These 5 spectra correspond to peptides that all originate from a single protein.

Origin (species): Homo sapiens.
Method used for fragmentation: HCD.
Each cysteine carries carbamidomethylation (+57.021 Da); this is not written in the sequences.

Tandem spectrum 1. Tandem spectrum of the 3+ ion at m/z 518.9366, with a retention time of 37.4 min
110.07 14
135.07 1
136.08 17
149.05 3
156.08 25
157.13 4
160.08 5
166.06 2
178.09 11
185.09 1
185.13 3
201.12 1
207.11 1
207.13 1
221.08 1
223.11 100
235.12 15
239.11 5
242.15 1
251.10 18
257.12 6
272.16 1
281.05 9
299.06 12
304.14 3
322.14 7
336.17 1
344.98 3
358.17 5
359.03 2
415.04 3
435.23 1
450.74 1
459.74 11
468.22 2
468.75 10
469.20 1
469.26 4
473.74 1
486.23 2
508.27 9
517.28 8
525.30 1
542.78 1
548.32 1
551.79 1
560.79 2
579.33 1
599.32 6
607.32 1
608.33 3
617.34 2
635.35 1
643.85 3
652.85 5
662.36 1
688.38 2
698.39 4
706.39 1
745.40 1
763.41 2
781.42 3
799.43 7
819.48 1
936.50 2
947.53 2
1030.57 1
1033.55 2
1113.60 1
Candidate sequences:
* SYALSPHTVIQTTH (prob. 99%)
Peaks accounted for: 110.07 [immonium H] | 136.08 [immonium Y] | 156.08 [y1] | 157.13 [int(AL-CO)] | 185.09 [int(SP)] | 185.13 [int(AL)] | 201.12 [int(LS)] | 207.13 [int(PH-CO)] | 223.11 [a2] | 235.12 [int(PH)] | 239.11 [y2-H2O] | 242.15 [int(IQ)] | 251.10 [b2] | 257.12 [y2] | 272.16 [int(ALS)] | 322.14 [b3] | 336.17 [int(PHT)] | 358.17 [y3] | 435.23 [int(LSPH)] | 459.74 [y8-H2O++] | 468.22 [y4-H2O] | 468.75 [y8++] | 469.20 [y4-NH3] | 486.23 [y4] | 508.27 [y9-H2O++] | 517.28 [y9++] | 548.32 [int(PHTVI)] | 551.79 [y10-H2O++] | 560.79 [y10++] | 599.32 [y5] | 608.33 [y11-H2O++] | 617.34 [y11++] | 643.85 [y12-H2O++] | 652.85 [y12++] | 698.39 [y6] | 781.42 [y7-H2O] | 799.43 [y7] | 936.50 [y8] | 1033.55 [y9]

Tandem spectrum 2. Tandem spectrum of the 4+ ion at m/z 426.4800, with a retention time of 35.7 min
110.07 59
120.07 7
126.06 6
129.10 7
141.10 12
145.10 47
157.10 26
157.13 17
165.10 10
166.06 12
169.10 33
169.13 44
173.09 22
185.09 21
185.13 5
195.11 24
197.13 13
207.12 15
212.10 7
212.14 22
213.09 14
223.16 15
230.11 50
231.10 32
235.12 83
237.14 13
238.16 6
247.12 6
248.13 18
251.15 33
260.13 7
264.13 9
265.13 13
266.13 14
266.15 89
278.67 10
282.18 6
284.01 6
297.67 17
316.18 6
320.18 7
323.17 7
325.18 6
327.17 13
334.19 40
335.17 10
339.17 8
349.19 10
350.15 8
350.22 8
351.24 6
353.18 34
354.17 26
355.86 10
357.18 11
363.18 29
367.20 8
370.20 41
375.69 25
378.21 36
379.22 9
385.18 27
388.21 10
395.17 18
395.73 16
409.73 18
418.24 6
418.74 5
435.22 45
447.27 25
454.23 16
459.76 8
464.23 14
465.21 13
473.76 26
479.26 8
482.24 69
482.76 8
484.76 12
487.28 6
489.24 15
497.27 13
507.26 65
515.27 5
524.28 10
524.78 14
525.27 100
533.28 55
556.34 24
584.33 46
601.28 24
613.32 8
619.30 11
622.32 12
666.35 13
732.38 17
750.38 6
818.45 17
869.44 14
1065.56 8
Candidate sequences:
* TASPPAIPVHLHPHQT (prob. 90%)
Peaks accounted for: 110.07 [immonium H] | 120.07 [y1] | 145.10 [a2] | 173.09 [b2] | 230.11 [y2-H2O] | 231.10 [y2-NH3] | 248.13 [y2] | 260.13 [b3] | 266.15 [int(PPA)] | 282.18 [int(PAI)] | 334.19 [int(PVH)] | 339.17 [b4-H2O] | 350.22 [int(VHL)] | 353.18 [int(ASPP)] | 355.86 [y9+++] | 357.18 [b4] | 363.18 [int(PHQ)] | 385.18 [y3] | 388.21 [int(HLH)] | 435.22 [y7++] | 447.27 [int(IPVH)] | 454.23 [b5] | 464.23 [y4-H2O] | 465.21 [y4-NH3] | 482.24 [y4] | 484.76 [y8++] | 487.28 [int(VHLH)] | 497.27 [a6] | 507.26 [b6-H2O] | 524.28 [y9-H2O++] | 525.27 [b6] | 533.28 [y9++] | 584.33 [int(PVHLH)] | 601.28 [y5-H2O] | 619.30 [y5] | 732.38 [y6] | 869.44 [y7] | 1065.56 [y9]

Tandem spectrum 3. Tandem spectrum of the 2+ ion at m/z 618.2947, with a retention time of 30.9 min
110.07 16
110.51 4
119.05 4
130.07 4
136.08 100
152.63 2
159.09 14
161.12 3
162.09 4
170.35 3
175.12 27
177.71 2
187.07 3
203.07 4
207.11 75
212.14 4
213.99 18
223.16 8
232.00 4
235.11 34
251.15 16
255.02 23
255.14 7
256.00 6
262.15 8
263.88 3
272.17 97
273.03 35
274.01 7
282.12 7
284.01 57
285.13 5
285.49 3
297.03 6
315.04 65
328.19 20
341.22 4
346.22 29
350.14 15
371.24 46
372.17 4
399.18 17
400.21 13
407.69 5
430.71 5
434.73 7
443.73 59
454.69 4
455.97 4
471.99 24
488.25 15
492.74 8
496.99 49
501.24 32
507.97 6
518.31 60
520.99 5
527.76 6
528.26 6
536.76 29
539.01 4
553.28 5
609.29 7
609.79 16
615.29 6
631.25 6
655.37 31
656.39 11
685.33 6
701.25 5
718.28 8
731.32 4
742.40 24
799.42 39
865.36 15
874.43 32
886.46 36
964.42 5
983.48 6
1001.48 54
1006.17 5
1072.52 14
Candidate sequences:
* YADSGSHFVPR (prob. 99%)
Peaks accounted for: 110.07 [immonium H] | 136.08 [immonium Y] | 175.12 [y1] | 187.07 [int(AD)] | 203.07 [int(DS)] | 207.11 [a2] | 235.11 [b2] | 255.14 [y2-NH3] | 272.17 [y2] | 285.13 [int(HF)] | 328.19 [y5++] | 350.14 [b3] | 371.24 [y3] | 372.17 [int(SHF)] | 400.21 [y7++] | 434.73 [y8-H2O++] | 443.73 [y8++] | 501.24 [y9++] | 518.31 [y4] | 527.76 [y10-H2O++] | 528.26 [y10-H2O++ isotope] | 536.76 [y10++] | 609.29 [prec-H2O++] | 655.37 [y5] | 718.28 [b7] | 742.40 [y6] | 799.42 [y7] | 865.36 [b8] | 886.46 [y8] | 964.42 [b9] | 983.48 [y9-H2O] | 1001.48 [y9] | 1072.52 [y10]

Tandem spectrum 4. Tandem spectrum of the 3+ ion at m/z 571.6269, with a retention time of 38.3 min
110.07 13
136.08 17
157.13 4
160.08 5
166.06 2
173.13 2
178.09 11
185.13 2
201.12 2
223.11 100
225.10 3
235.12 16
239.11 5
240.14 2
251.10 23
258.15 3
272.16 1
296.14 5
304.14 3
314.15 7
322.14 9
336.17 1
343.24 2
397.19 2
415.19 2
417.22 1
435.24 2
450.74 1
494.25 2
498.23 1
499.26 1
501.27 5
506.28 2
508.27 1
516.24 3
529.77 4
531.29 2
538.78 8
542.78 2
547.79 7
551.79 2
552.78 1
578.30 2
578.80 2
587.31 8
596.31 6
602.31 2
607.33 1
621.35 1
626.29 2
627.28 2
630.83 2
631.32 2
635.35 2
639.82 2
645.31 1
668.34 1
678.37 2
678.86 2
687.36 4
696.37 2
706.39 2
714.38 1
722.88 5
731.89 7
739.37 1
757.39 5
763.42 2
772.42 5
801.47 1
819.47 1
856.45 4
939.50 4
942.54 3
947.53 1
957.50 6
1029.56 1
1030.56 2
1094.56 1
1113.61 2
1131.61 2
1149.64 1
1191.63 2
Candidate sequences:
* SYALSPHTVIQTTHSA (prob. 99%)
Peaks accounted for: 110.07 [immonium H] | 136.08 [immonium Y] | 157.13 [int(AL-CO)] | 173.13 [int(LS-CO)] | 185.13 [int(AL)] | 201.12 [int(LS)] | 223.11 [a2] | 235.12 [int(PH)] | 239.11 [int(HT)] | 251.10 [b2] | 272.16 [int(ALS)] | 296.14 [y3-H2O] | 314.15 [y3] | 322.14 [b3] | 336.17 [int(PHT)] | 397.19 [y4-H2O] | 415.19 [y4] | 435.24 [int(LSPH)] | 498.23 [y5-H2O] | 516.24 [y5] | 538.78 [y10-H2O++] | 547.79 [y10++] | 587.31 [y11-H2O++] | 596.31 [y11++] | 626.29 [y6-H2O] | 627.28 [y6-NH3] | 630.83 [y12-H2O++] | 631.32 [y12-NH3++] | 639.82 [y12++] | 687.36 [y13-H2O++] | 696.37 [y13++] | 722.88 [y14-H2O++] | 731.89 [y14++] | 739.37 [y7-H2O] | 757.39 [y7] | 856.45 [y8] | 939.50 [y9-H2O] | 957.50 [y9] | 1094.56 [y10] | 1191.63 [y11]

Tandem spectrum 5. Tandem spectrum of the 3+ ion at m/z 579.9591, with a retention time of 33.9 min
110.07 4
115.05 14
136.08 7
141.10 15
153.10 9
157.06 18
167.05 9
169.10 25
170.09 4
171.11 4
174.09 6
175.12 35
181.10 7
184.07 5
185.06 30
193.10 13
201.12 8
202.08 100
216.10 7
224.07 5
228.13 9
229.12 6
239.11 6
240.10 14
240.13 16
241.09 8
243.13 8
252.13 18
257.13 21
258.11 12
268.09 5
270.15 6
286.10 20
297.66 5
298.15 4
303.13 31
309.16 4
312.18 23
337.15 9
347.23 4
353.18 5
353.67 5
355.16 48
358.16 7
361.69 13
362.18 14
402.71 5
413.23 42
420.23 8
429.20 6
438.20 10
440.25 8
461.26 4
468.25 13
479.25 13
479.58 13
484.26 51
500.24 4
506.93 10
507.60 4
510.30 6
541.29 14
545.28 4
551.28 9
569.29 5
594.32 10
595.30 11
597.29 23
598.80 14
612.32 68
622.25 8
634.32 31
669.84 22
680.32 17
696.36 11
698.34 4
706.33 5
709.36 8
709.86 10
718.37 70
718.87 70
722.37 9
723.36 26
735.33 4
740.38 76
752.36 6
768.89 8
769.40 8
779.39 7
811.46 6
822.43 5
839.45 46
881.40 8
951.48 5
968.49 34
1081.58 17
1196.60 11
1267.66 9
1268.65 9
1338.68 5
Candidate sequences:
* SNTPAADLEVQQATHR (prob. 99%)
Peaks accounted for: 110.07 [immonium H] | 141.10 [int(PA-CO)] | 169.10 [int(PA)] | 174.09 [a2] | 175.12 [y1] | 184.07 [b2-H2O] | 185.06 [b2-NH3] | 201.12 [int(DL-CO)] | 202.08 [b2] | 216.10 [int(NT)] | 228.13 [int(VQ)] | 229.12 [int(DL)] | 239.11 [int(TH)] | 240.13 [int(PAA)] | 243.13 [int(LE)] | 252.13 [int(TPA-H2O)] | 257.13 [int(QQ)] | 258.11 [int(AAD)] | 270.15 [int(TPA)] | 286.10 [b3-NH3] | 297.66 [y5-H2O++] | 298.15 [y5-NH3++] | 303.13 [b3] | 312.18 [y2] | 355.16 [int(PAAD)] | 358.16 [int(DLE)] | 361.69 [y6-H2O++] | 362.18 [y6-NH3++] | 413.23 [y3] | 429.20 [int(ADLE)] | 468.25 [int(PAADL)] | 479.25 [y13+++] | 479.58 [y13+++ isotope] | 484.26 [y4] | 541.29 [y9++] | 594.32 [y5-H2O] | 595.30 [y5-NH3] | 597.29 [int(PAADLE)] | 598.80 [y10++] | 612.32 [y5] | 634.32 [y11++] | 669.84 [y12++] | 709.36 [y13-H2O++] | 709.86 [y13-H2O++ isotope] | 718.37 [y13++] | 718.87 [y13++ isotope] | 722.37 [y6-H2O] | 723.36 [y6-NH3] | 740.38 [y6] | 752.36 [b8-H2O] | 768.89 [y14++] | 839.45 [y7] | 881.40 [b9-H2O] | 968.49 [y8] | 1081.58 [y9] | 1196.60 [y10] | 1338.68 [y12]

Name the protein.
Ataxin-1 (ATXN1, P54253).

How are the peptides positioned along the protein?
TASPPAIPVHLHPHQT (260-275), YADSGSHFVPR (293-303), SNTPAADLEVQQATHR (388-403), SYALSPHTVIQTTH (425-438), SYALSPHTVIQTTHSA (425-440).

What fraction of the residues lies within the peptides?
covered=59; length=815 residues; coverage=7%